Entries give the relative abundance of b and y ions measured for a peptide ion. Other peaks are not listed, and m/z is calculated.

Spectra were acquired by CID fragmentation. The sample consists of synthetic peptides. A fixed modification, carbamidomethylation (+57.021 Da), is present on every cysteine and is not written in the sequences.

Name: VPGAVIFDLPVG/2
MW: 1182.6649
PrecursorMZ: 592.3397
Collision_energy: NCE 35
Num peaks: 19
175.108 1 y2
197.128 5 b2
254.150 1 b3
272.160 40 y3
325.187 1 b4
385.245 3 y4
424.255 3 b5
500.271 4 y5
537.340 14 b6
647.340 11 y6
684.408 6 b7
760.424 3 y7
799.435 4 b8
859.492 1 y8
912.519 100 b9
930.529 1 y9
987.551 1 y10
1009.572 1 b10
1108.640 1 b11

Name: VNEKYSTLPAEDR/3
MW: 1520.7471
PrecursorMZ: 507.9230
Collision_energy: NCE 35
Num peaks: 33
175.119 1 y1
214.119 2 b2
236.132 1 b4++
245.616 1 y4++
290.146 2 y2
294.143 100 y5++
343.161 1 b3
350.685 6 y6++
361.179 1 b6++
401.209 1 y7++
411.703 2 b7++
419.188 6 y3
468.245 35 b8++
471.256 1 b4
490.226 11 y4
516.772 1 b9++
526.256 1 y9++
552.290 2 b10++
587.278 93 y5
590.304 1 y10++
616.812 1 b11++
634.320 1 b5
654.825 7 y11++
674.325 1 b12++
700.362 1 y6
711.847 3 y12++
721.352 1 b6
801.410 1 y7
822.399 10 b7
888.442 1 y8
935.483 33 b8
1051.505 1 y9
1103.573 1 b10

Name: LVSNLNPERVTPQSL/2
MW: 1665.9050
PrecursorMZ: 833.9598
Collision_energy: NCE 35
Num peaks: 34
300.192 1 b3
347.193 1 y3
414.235 1 b4
444.245 46 y4
465.256 1 y8++
512.283 1 b9++
513.783 1 y9++
527.319 3 b5
545.293 12 y5
561.817 1 b10++
612.341 2 b11++
627.346 1 y11++
641.362 6 b6
644.361 2 y6
660.867 1 b12++
684.367 1 y12++
724.896 14 b13++
727.884 7 y13++
738.414 1 b7
768.412 12 b14++
777.418 1 y14++
800.462 3 y7
867.457 1 b8
929.505 1 y8
1023.558 5 b9
1026.558 24 y9
1122.627 19 b10
1140.601 10 y10
1223.674 100 b11
1253.685 1 y11
1320.727 1 b12
1367.728 1 y12
1448.786 1 b13
1454.760 1 y13

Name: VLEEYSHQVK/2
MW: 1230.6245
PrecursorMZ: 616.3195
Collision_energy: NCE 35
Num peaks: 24
213.160 20 b2
246.181 5 y2
299.669 1 y5++
342.202 9 b3
374.240 10 y3
381.201 3 y6++
429.703 1 b7++
445.722 5 y7++
471.245 10 b4
493.733 5 b8++
510.243 80 y8++
511.299 26 y4
543.267 1 b9++
566.785 84 y9++
598.331 63 y5
634.308 4 b5
721.340 2 b6
761.394 64 y6
858.399 10 b7
890.437 61 y7
986.458 17 b8
1019.479 100 y8
1085.526 32 b9
1132.563 5 y9

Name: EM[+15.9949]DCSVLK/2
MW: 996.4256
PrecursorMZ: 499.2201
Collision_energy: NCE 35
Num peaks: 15
147.113 28 y1
260.197 75 y2
277.085 3 b2
359.265 20 y3
361.181 1 y6++
392.112 5 b3
434.699 2 y7++
446.297 71 y4
552.143 1 b4
606.328 27 y5
639.175 1 b5
721.355 100 y6
738.243 3 b6
851.327 4 b7
868.390 1 y7

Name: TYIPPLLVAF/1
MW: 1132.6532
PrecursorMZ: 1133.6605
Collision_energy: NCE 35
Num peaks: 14
336.192 1 y3
378.202 1 b3
449.276 1 y4
475.255 1 b4
562.360 1 y5
572.308 1 b5
659.413 1 y6
685.392 5 b6
756.465 100 y7
798.476 19 b7
869.549 16 y8
897.544 41 b8
968.582 30 b9
1032.613 1 y9

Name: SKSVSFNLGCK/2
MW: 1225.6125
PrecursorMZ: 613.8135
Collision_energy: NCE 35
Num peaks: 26
216.134 20 b2
245.137 1 b5++
296.150 1 y5++
303.166 5 b3
307.143 2 y2
364.165 7 y3
402.235 8 b4
413.200 1 y7++
432.235 1 b8++
462.734 1 y8++
477.249 6 y4
489.267 2 b5
506.250 1 y9++
540.761 1 b10++
570.298 7 y10++
591.292 11 y5
636.335 3 b6
738.360 18 y6
750.378 2 b7
825.392 60 y7
863.462 5 b8
920.484 2 b9
924.461 33 y8
1011.493 100 y9
1080.514 5 b10
1139.588 1 y10

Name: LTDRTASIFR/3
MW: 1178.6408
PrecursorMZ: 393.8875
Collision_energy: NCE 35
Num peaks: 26
161.597 1 y2++
175.119 1 y1
215.139 10 b2
218.139 2 y3++
243.637 1 b4++
261.655 5 y4++
294.161 2 b5++
297.174 1 y5++
322.187 12 y2
329.680 13 b6++
330.166 13 b3
347.698 1 y6++
373.196 6 b7++
425.748 4 y7++
429.738 2 b8++
435.271 6 y3
483.262 100 y8++
486.267 1 b4
503.272 1 b9++
522.303 19 y4
533.786 46 y9++
587.315 1 b5
593.341 1 y5
658.352 4 b6
745.384 2 b7
858.468 1 b8

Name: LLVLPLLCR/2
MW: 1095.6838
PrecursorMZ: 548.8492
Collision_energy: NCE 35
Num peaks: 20
175.119 1 y1
227.175 21 b2
281.163 4 y4++
326.244 34 b3
329.689 8 y5++
335.150 3 y2
386.231 3 y6++
435.765 5 y7++
439.328 29 b4
448.234 2 y3
492.307 2 y8++
536.381 1 b5
561.318 1 y4
649.465 2 b6
658.370 100 y5
762.549 3 b7
771.455 33 y6
870.523 39 y7
922.579 1 b8
983.607 1 y8

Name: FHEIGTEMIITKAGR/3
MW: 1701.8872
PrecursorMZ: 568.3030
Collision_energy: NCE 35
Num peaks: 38
175.119 3 y1
216.140 3 y4++
232.140 2 y2
264.134 1 b4++
266.664 2 y5++
285.135 33 b2
303.178 7 y3
323.206 7 y6++
343.169 1 b6++
379.748 4 y7++
407.690 1 b7++
414.177 16 b3
431.272 9 y4
445.268 9 y8++
473.210 3 b8++
527.261 8 b4
532.320 24 y5
560.313 12 y10++
584.283 2 b5
586.294 1 b10++
588.824 25 y11++
645.366 52 y12++
645.404 52 y6
685.330 2 b6
700.866 24 b12++
709.887 100 y13++
758.488 7 y7
764.895 5 b14++
778.417 33 y14++
814.373 5 b7
889.529 4 y8
945.413 7 b8
1018.571 1 y9
1058.498 5 b9
1119.619 1 y10
1171.582 1 b10
1176.641 1 y11
1272.629 1 b11